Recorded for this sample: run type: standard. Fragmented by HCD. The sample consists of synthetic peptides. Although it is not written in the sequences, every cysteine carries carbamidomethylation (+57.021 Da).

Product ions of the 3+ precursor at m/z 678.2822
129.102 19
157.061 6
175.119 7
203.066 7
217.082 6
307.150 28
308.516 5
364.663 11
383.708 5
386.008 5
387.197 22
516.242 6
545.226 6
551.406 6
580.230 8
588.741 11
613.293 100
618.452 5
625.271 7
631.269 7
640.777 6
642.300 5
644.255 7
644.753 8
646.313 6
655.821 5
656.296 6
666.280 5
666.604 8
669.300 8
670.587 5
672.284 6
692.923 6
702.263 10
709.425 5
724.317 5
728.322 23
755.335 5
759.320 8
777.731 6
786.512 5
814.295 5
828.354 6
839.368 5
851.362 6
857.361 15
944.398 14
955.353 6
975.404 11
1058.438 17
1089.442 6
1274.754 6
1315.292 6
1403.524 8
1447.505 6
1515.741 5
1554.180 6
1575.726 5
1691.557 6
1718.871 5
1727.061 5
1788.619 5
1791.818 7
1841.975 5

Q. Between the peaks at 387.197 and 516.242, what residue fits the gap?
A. Between the peaks lies a gap of 129.045, matching glutamate (E), for which the residue mass is 129.043.

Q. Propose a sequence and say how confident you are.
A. SDEKGNQSENSEDPEPDR - secure, 99%

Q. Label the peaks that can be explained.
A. 175.119 y1; 203.066 b2; 217.082 internal SE; 307.150 y5^2; 364.663 y6^2; 387.197 y3; 516.242 y4; 545.226 b10^2; 580.230 b11-NH3^2; 588.741 b11^2; 613.293 y5; 631.269 b6; 644.255 b12-H2O^2; 644.753 b12-NH3^2; 672.284 p-H2O^3; 702.263 b13-NH3^2; 728.322 y6; 759.320 b7; 828.354 b8-H2O; 851.362 y15^2; 857.361 y7; 944.398 y8; 975.404 b9; 1058.438 y9; 1089.442 b10; 1403.524 b13-NH3

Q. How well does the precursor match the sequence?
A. The calculated value is m/z 678.2824, and the resulting error is -0.3 ppm.